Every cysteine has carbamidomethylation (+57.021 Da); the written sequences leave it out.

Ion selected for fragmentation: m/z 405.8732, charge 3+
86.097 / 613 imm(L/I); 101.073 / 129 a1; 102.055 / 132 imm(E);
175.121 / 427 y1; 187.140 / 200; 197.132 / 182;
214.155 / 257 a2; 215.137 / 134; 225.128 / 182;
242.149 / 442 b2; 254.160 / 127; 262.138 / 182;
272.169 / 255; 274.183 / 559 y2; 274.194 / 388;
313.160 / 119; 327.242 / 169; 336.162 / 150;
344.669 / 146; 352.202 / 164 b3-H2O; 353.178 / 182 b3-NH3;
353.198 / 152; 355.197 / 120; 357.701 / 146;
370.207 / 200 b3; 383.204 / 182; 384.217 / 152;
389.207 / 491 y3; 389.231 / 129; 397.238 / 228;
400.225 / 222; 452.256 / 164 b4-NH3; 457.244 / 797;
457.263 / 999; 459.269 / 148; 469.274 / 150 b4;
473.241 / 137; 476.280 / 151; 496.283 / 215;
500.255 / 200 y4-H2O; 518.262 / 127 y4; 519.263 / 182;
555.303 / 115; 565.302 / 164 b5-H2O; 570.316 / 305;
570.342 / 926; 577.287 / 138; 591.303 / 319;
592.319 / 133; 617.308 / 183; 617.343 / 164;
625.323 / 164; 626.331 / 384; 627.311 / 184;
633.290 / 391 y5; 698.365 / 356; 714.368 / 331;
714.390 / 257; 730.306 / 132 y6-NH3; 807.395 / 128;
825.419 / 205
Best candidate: QIQVNDEDVR
Match confidence: 0.99
Monoisotopic mass: 1214.5891 Da
Precursor error: +7.1 ppm
Bonds covered: 8 of 9
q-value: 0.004
Protein match: Ras-related protein Rab-23 (RAB23, Q9ULC3)
Species: Homo sapiens

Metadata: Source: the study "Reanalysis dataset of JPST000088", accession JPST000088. The sample was obtained from Homo sapiens. Digested with trypsin. Instrument for these spectra: TripleTOF 5600.